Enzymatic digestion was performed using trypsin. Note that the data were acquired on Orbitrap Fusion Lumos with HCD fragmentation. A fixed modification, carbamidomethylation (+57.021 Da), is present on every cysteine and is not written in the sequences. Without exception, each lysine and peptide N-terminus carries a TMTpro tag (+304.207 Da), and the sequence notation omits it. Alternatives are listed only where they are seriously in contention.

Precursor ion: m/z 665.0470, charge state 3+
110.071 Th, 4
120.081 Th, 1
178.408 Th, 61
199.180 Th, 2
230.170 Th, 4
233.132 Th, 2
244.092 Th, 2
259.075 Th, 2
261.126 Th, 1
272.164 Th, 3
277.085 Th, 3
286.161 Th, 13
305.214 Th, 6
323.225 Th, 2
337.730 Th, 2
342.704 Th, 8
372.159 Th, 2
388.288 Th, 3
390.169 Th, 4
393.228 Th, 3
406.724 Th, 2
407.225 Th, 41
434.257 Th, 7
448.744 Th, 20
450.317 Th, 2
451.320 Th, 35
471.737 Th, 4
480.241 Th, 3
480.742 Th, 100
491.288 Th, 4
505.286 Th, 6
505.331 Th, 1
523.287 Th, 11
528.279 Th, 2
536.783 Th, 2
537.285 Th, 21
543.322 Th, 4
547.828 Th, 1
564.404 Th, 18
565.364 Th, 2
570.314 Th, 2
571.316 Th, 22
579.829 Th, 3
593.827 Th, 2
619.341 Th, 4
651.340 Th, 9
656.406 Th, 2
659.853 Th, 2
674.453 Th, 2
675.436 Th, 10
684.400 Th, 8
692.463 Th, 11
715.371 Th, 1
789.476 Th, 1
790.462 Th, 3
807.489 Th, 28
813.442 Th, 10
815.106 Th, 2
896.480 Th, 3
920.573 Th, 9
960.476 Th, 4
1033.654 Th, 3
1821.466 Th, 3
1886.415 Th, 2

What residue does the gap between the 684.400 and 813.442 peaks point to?
A difference of 129.042 is observed; it matches glutamate (E), residue mass 129.043.

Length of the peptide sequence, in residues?
It contains 11 residues.

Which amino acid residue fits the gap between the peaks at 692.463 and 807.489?
Gap of 115.026 observed, consistent with residue mass 115.027 for aspartate (D).

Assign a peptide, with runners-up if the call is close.
EHLEM(+15.99)LIDQLK
Assignment confidence: 0.99

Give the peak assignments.
451.320: y1 | 564.404: y2 | 692.463: y3 | 807.489: y4 | 920.573: y5 | 1033.654: y6 | 434.257: b1 | 571.316: b2 | 286.161: b2^2 | 684.400: b3 | 342.704: b3^2 | 813.442: b4 | 407.225: b4^2 | 960.476: b5 | 480.742: b5^2 | 537.285: b6^2 | 593.827: b7^2 | 651.340: b8^2 | 715.371: b9^2 | 674.453: y3-18 | 675.436: y3-17 | 789.476: y4-18 | 790.462: y4-17 | 896.480: b5-64 | 471.737: b5-18^2 | 528.279: b6-18^2 | 543.322: a2 | 656.406: a3 | 233.132: internal M(+15.99)L-28 | 244.092: internal DQ | 259.075: internal EM(+15.99)-18 | 261.126: internal M(+15.99)L | 277.085: internal EM(+15.99) | 372.159: internal LEM(+15.99)-18 | 390.169: internal LEM(+15.99) | 110.071: Imm-H | 305.214: cleaved tag